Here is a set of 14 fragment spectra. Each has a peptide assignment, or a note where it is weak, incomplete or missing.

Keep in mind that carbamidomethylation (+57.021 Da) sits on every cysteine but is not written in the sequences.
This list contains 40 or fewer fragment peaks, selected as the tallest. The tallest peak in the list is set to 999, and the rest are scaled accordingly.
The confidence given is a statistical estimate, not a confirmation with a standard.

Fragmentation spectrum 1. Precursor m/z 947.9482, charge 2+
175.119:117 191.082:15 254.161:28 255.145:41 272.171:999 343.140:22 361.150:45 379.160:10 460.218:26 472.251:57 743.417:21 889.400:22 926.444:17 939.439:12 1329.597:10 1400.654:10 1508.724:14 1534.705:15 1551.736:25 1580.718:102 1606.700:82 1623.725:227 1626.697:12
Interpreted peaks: 175.119: y1 +R; 272.171: y2 +P; 743.417: y6; 191.082: b1 +[+43.0058]-F; 379.160: b3 +ST; 1623.725: b16; 254.161: y2-H2O; 255.145: y2-NH3; 1329.597: y13-NH3; 361.150: b3-H2O; 460.218: b4-H2O; 1606.700: b16-NH3; 939.439: precursor-NH3 2+; 472.251: DTVR internal
Potential peptides:
1) [+43.0058]-FSTVAGESGSADTVRDPR [0.90]
Protein's organism: Homo sapiens
Measured neutral mass: 1893.882 Da

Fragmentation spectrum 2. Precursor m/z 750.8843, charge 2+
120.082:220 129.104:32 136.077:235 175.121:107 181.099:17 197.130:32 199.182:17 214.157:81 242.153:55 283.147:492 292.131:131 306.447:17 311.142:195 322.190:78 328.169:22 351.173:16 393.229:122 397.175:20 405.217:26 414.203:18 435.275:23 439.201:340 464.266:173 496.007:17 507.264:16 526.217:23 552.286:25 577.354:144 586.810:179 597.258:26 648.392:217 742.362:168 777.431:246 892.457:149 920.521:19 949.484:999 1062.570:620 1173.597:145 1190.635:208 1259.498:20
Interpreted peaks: 175.121: y1 +R; 322.190: y2 +F; 393.229: y3 +A; 464.266: y4 +A; 577.354: y5 +L; 648.392: y6 +A; 777.431: y7 +E; 892.457: y8 +D; 949.484: y9 +G; 1062.570: y10 +L; 1190.635: y11 +Q; 311.142: b2 +FY; 439.201: b3 +Q; 552.286: b4 +L; 1173.597: y11-NH3; 586.810: y11-H2O 2+; 283.147: a2; 742.362: precursor-NH3 2+; 214.157: QL-CO internal; 242.153: QL internal; 292.131: YQ internal; 405.217: YQL internal; 414.203: QLGD internal; 120.082: immonium F; 136.077: immonium Y
Potential peptides:
1) FYQLGDEALAAFR [0.99]
Protein's organism: Homo sapiens
Measured neutral mass: 1499.754 Da

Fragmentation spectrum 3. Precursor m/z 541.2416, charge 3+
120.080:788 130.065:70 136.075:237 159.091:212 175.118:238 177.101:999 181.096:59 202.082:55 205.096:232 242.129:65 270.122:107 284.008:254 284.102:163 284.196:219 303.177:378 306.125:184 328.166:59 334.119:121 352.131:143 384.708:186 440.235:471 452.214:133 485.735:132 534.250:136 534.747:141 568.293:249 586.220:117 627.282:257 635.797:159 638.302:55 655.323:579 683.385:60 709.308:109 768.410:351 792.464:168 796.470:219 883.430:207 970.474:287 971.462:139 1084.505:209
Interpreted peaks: 175.118: y1 +R; 303.177: y2 +Q; 440.235: y3 +H; 568.293: y4 +Q; 655.323: y5 +S; 328.166: y5 2+; 768.410: y6 +L; 384.708: y6 2+; 883.430: y7 +D; 970.474: y8 +S; 485.735: y8 2+; 1084.505: y9 +N; 635.797: y10 2+ +W; 709.308: y11 2+ +M[+15.9949]; 205.096: b2 +GF; 352.131: b3 +M[+15.9949]; 638.302: y5-NH3; 534.250: y9-NH3 2+; 627.282: y10-NH3 2+; 334.119: b3-H2O; 177.101: a2; 202.082: NS internal; 120.080: immonium F; 159.091: immonium W; 534.747: y9-NH3 2+ 13C
Potential peptides:
1) GFM[+15.9949]WNSDLSQHQR [0.99]
Protein's organism: Homo sapiens
Measured neutral mass: 1620.703 Da

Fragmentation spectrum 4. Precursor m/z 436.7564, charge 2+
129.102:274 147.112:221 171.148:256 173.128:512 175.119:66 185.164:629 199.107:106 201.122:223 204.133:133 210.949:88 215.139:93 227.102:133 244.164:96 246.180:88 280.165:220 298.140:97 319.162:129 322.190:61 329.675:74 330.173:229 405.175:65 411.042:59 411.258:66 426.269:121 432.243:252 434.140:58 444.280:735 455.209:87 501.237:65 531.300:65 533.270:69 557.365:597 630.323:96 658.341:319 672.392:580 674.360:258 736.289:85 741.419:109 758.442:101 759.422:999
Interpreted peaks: 147.112: y1 +K; 246.180: y2 +V; 444.280: y4 +PT; 557.365: y5 +L; 672.392: y6 +N[+0.9840]; 759.422: y7 +S; 201.122: b2 +IS; 129.102: y1-H2O; 426.269: y4-H2O; 741.419: y7-H2O; 298.140: b3-H2O; 173.128: a2; 199.107: PT internal; 411.258: LPTV internal
Potential peptides:
1) ISN[+0.9840]LPTVK [0.99]
Measured neutral mass: 871.498 Da

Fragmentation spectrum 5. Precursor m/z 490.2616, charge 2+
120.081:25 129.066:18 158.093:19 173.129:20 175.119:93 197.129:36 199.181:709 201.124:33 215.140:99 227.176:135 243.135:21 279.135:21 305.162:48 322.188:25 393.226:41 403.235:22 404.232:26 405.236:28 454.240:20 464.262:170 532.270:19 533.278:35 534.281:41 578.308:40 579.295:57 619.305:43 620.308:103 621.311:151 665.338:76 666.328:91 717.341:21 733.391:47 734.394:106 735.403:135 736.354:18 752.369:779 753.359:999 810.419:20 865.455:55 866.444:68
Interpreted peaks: 175.119: y1 +R; 322.188: y2 +F; 393.226: y3 +A; 464.262: y4 +A; 579.295: y5 +N[+0.9840]; 666.328: y6 +S; 753.359: y7 +S; 866.444: y8 +I; 227.176: b2 +LI; 158.093: y1-NH3; 305.162: y2-NH3; 199.181: a2; 173.129: IS-CO internal; 201.124: IS internal; 120.081: immonium F
Potential peptides:
1) LISSN[+0.9840]AAFR [0.75]
2) LISSNAAFR as its M+1 isotope [0.15]
Protein's organism: Homo sapiens
Measured neutral mass: 978.509 Da

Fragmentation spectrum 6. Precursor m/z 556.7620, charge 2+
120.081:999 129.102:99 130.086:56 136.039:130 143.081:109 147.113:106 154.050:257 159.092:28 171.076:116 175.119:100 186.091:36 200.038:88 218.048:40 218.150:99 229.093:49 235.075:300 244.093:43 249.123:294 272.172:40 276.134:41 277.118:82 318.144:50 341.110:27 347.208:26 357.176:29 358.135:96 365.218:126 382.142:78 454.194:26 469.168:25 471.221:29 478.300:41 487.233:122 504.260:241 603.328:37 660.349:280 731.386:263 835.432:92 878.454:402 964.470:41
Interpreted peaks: 175.119: y1 +R; 504.260: y4 +PTM; 603.328: y5 +V; 660.349: y6 +G; 731.386: y7 +A; 878.454: y8 +F; 235.075: b2 +SM[+15.9949]; 382.142: b3 +F; 487.233: y4-NH3; 171.076: b2-CH4SO; 318.144: b3-CH4SO; 276.134: FAG internal; 120.081: immonium F
Potential peptides:
1) SM[+15.9949]FAGVPTMR [0.85]
Measured neutral mass: 1111.509 Da

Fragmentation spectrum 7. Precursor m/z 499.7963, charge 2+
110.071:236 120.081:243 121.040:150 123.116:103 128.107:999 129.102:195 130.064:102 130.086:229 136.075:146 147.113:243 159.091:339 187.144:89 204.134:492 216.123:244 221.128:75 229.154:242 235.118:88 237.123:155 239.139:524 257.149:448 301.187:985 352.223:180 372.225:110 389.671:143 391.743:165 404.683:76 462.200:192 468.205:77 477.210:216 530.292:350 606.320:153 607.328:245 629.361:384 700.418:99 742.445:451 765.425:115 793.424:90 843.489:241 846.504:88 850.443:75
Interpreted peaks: 147.113: y1 +K; 204.134: y2 +G; 301.187: y3 +P; 372.225: y4 +A; 530.292: y6 +SA; 629.361: y7 +V; 742.445: y8 +L; 843.489: y9 +T; 257.149: b2 +[+42.0106]-IT; 129.102: y1-H2O; 130.086: y1-NH3; 239.139: b2-H2O; 352.223: b3-H2O; 128.107: a1; 229.154: a2
Potential peptides:
1) [+42.0106]-ITLVSAAPGK [0.99]
Protein's organism: Homo sapiens
Measured neutral mass: 997.578 Da

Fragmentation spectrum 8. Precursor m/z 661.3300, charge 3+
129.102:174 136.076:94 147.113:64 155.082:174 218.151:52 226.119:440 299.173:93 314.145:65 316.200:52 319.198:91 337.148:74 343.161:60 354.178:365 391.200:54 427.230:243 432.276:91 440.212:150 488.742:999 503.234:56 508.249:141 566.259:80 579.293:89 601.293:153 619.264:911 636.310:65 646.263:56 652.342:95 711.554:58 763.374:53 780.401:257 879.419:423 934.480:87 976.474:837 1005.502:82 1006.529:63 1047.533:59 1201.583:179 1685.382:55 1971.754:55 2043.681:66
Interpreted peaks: 147.113: y1 +K; 879.419: y7; 440.212: y7 2+; 976.474: y8 +P; 488.742: y8 2+; 1201.583: y11 +PGA; 601.293: y11 2+; 299.173: b3 +IGQ; 427.230: b4 +Q; 652.342: b6 +PQ; 780.401: b7 +Q; 934.480: b9 +PG; 1005.502: b10 +A; 129.102: y1-H2O; 508.249: y4-H2O; 636.310: y5-H2O; 763.374: b7-NH3; 155.082: PG internal; 226.119: QP internal; 314.145: GQQ internal; 354.178: QQP internal; 566.259: PPQQD internal; 579.293: PQQPGA internal; 136.076: immonium Y
Potential peptides:
1) IGQQPQQPGAPPQQDYTK as its M+1 isotope [0.90]
Protein's organism: Homo sapiens
Measured neutral mass: 1980.968 Da (M+1 peak)

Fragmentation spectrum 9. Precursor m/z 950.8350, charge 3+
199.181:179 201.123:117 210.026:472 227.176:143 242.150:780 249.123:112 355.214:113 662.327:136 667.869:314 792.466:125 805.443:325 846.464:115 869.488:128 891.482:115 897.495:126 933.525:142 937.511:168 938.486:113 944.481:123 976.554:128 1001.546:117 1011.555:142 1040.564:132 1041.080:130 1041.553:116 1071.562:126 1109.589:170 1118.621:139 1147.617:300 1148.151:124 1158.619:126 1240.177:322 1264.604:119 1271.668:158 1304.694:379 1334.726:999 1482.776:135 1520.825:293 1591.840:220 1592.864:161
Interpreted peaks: 792.466: y6; 1334.726: y11; 667.869: y11 2+; 1520.825: y13 +SV; 1591.840: y14 +A; 1040.564: y18 2+; 1147.617: y20 2+ +TL; 1240.177: y22 2+ +GQ; 1304.694: y23 2+ +E; 242.150: b2 +LQ; 897.495: b17-H2O 2+; 199.181: LL-CO internal; 227.176: LL internal
Potential peptides:
1) LQEGQTLEFLVASVPKAMDYDLLLR as its M+1 isotope [0.80]
Measured neutral mass: 2849.483 Da (M+1 peak)

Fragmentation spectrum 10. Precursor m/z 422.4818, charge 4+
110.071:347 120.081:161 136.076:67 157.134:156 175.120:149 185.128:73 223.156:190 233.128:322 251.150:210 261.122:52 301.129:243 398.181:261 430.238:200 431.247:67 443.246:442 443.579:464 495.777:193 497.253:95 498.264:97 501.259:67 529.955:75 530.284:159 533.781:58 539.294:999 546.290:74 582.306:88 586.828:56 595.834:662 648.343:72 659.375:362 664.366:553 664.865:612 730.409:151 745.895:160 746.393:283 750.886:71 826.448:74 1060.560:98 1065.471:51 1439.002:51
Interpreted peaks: 175.120: y1 +R; 430.238: y4 +PGT; 495.777: y9 2+; 539.294: y10 2+ +S; 595.834: y11 2+ +I; 664.366: y12 2+ +H; 443.246: y12 3+; 745.895: y13 2+ +Y; 529.955: y14 3+ +P; 497.253: b4; 826.448: y8-NH3; 1060.560: y10-NH3; 530.284: y10-H2O 2+; 586.828: y11-H2O 2+; 223.156: HI-CO internal; 233.128: PY-CO internal; 251.150: HI internal; 261.122: PY internal; 301.129: YH internal; 398.181: PYH internal; 110.071: immonium H; 120.081: immonium F; 136.076: immonium Y; 443.579: y12 3+ 13C; 664.865: y12 2+ 13C; 746.393: y13 2+ 13C
Potential peptides:
1) VPYHISFGSRIPGTR [0.99]
Protein's organism: Homo sapiens
Measured neutral mass: 1685.898 Da

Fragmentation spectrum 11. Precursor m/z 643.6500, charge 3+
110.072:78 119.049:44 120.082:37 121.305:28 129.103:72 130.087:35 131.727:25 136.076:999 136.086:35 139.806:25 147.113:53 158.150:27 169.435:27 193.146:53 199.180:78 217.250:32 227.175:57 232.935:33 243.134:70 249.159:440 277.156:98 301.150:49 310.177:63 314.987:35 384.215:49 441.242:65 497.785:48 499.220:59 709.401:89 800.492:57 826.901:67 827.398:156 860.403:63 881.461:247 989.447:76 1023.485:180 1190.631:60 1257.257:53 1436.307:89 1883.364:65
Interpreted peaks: 147.113: y1 +K; 310.177: y2 +Y; 1023.485: y8; 826.901: y14 2+; 277.156: b2 +YL; 129.103: y1-H2O; 130.087: y1-NH3; 249.159: a2; 110.072: immonium H; 120.082: immonium F; 136.076: immonium Y
Potential peptides:
1) YLQSTQ[+0.9840]AIHDVFSQYK [0.50]
2) YLQ[+0.9840]STQAIHDVFSQYK [0.35]
Protein's organism: Homo sapiens
Measured neutral mass: 1927.928 Da

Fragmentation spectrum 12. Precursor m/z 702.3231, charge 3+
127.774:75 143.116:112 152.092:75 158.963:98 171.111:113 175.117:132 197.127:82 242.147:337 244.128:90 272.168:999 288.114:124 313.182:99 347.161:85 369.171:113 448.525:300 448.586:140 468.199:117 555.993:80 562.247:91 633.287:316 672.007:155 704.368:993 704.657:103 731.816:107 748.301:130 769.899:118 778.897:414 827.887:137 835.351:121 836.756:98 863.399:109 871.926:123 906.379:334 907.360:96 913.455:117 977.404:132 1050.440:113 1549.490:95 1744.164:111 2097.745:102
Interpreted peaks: 175.117: y1 +R; 347.161: y3 +GD; 562.247: y5 +NT; 633.287: y6 +A; 835.351: y8 +SD; 906.379: y9 +A; 731.816: y15 2+; 242.147: b2 +IQ; 313.182: b3 +A; 244.128: ATA internal; 288.114: TN[+0.9840]A internal
Potential peptides:
1) IQAAASTPTN[+0.9840]ATAASDANTGDR [0.90]
Protein's organism: Homo sapiens
Measured neutral mass: 2103.947 Da

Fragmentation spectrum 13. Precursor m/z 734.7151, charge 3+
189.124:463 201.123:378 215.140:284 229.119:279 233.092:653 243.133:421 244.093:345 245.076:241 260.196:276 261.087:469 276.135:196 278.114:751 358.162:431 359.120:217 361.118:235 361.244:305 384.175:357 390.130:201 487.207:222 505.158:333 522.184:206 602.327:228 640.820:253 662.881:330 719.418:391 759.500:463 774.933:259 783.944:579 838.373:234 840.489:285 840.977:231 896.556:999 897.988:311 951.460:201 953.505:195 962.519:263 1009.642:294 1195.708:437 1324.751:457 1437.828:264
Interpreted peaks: 260.196: y2 +LK; 361.244: y3 +T; 759.500: y7; 896.556: y8 +H; 1009.642: y9 +I; 1195.708: y11 +DA; 1324.751: y12 +E; 662.881: y12 2+; 1437.828: y13 +L; 719.418: y13 2+; 783.944: y14 2+ +E; 840.489: y15 2+ +L; 897.988: y16 2+ +D; 962.519: y17 2+ +E; 278.114: b2 +YN; 522.184: b4 +ED; 774.933: y14-H2O 2+; 953.505: y17-H2O 2+; 261.087: b2-NH3; 390.130: b3-NH3; 505.158: b4-NH3; 201.123: DL-CO internal; 215.140: LT internal; 229.119: DL internal; 243.133: LE internal; 244.093: NE internal; 245.076: ED internal; 358.162: EDL internal; 359.120: NED internal; 487.207: EDLE internal
Potential peptides:
1) YNEDLELEDAIHTAILTLK as its M+1 isotope [0.90]
Protein's organism: Homo sapiens
Measured neutral mass: 2201.123 Da (M+1 peak)

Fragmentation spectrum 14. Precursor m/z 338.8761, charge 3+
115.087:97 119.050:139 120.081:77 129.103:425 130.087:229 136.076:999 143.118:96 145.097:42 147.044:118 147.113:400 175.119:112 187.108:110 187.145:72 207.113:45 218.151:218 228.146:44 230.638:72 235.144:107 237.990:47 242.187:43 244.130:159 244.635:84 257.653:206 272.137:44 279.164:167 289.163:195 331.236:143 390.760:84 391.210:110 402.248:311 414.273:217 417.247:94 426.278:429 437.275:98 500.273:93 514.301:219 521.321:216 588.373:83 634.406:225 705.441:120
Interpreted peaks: 147.113: y1 +K; 218.151: y2 +A; 331.236: y3 +L; 390.760: y7 2+; 426.278: y8 2+ +A; 391.210: b3 +YAR; 244.635: b4 2+ +P; 129.103: y1-H2O; 130.087: y1-NH3; 207.113: a2; 228.146: AR internal; 136.076: immonium Y
Potential peptides:
1) YARPPVLAK [0.99]
Measured neutral mass: 1013.606 Da

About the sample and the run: organism=Homo sapiens. Protease for the digest: trypsin. How were the ions fragmented? By HCD.